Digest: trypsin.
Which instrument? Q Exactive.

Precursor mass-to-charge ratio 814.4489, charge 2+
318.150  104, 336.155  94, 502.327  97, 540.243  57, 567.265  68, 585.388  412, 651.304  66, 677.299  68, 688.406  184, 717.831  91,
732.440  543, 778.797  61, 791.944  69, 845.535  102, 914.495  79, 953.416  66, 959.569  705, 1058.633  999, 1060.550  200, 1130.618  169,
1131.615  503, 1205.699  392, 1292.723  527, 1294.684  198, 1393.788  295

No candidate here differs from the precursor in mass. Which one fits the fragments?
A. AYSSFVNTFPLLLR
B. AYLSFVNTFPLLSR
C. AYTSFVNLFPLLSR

Candidate C: AYTSFVNLFPLLSR.

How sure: 0.99
Peak labels:
y(6)	732.440
y(7)	845.535
y(8)	959.569
y(9)	1058.633
y(10)	1205.699
y(11)	1292.723
y(12)	1393.788
b(3)	336.155
b(3)-18	318.150
b(6)-18	651.304